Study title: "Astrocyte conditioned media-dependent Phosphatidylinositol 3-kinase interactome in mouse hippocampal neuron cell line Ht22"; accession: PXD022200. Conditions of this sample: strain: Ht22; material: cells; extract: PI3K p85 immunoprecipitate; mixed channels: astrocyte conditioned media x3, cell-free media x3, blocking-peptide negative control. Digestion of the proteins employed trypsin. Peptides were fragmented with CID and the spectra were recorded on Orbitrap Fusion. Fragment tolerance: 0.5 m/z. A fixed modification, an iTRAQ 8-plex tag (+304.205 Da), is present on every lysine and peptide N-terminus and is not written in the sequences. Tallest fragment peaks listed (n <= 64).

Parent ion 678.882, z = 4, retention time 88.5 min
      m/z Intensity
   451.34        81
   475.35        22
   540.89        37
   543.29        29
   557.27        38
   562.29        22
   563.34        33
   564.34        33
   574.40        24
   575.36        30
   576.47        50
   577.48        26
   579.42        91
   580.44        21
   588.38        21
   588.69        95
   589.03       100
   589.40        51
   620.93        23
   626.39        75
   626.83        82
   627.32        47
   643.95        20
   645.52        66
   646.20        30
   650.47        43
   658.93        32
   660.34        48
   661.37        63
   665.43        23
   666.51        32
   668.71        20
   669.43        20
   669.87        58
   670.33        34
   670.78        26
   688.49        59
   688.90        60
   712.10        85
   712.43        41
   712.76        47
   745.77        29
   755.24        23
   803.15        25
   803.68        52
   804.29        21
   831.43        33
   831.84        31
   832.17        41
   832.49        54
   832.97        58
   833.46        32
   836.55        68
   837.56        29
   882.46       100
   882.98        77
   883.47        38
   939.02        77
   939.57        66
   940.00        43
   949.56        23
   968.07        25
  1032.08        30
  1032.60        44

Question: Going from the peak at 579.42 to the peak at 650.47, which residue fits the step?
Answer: The step is 71.05; alanine (A) has residue mass 71.04 and matches it.

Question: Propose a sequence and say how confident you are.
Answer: LKDDPSQSANVLGEAQK, probability 0.99

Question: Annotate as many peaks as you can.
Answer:
882.46 b11 2+
579.42 y2
451.34 y1
939.02 b12 2+
836.55 y5
661.37 y10 2+
832.97 b10 2+
650.47 y3
1032.08 b14 2+
837.56 y5 isotope
949.56 y6
475.35 y6 2+
562.29 y2-NH3
580.44 y2 isotope

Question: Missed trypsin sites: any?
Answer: After K2; 1 in total.

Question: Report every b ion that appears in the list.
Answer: b10, b11, b12 and b14.